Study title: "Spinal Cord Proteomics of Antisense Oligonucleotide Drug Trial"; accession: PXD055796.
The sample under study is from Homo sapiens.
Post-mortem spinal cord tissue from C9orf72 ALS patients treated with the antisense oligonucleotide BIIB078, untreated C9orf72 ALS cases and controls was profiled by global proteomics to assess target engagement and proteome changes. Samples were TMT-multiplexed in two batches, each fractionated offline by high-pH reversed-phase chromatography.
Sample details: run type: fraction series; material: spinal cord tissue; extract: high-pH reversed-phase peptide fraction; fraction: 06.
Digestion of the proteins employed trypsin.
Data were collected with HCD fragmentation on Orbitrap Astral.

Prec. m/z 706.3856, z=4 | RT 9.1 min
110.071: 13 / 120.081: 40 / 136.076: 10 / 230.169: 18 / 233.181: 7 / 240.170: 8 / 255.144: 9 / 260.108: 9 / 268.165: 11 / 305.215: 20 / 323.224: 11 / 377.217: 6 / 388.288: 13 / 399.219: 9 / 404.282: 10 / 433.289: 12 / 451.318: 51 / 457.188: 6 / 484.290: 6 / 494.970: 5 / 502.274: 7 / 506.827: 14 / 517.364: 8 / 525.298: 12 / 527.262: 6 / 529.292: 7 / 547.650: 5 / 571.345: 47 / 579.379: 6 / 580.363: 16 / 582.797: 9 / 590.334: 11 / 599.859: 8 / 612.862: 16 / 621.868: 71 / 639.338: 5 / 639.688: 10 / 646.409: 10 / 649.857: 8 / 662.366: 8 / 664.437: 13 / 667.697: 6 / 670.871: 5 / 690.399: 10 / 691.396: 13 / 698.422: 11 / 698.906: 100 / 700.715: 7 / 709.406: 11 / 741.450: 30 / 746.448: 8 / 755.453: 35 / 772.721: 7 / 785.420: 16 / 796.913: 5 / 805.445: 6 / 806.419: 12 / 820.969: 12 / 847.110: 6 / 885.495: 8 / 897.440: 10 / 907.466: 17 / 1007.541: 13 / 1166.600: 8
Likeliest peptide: [TMTpro]-QK[TMTpro]FETPGIMQFTN[Ammonia-loss]EEK[TMTpro]
Chance of being right: 70%
Runners-up: something unlisted [30%]
Measured neutral mass: 2821.513 Da
Interpreted peaks: 698.906 -> b7²⁺, 621.868 -> b5²⁺, 451.318 -> y1, 571.345 -> b4²⁺, 120.081 -> imm. F, 755.453 -> b8²⁺, 305.215 -> intact tag, 907.466 -> y5, 612.862 -> b5-H2O²⁺, 580.363 -> y2, 506.827 -> b3²⁺, 691.396 -> y3-H2O, 433.289 -> b2²⁺, 820.969 -> b9²⁺, 806.419 -> y4, 709.406 -> y3, 268.165 -> internal-PGI, 897.440 -> y13-NH3²⁺, 690.399 -> b7-NH3²⁺, 582.797 -> y7-H2O²⁺, 260.108 -> internal-MQ, 746.448 -> b8-H2O²⁺, 527.262 -> internal-PGIMQ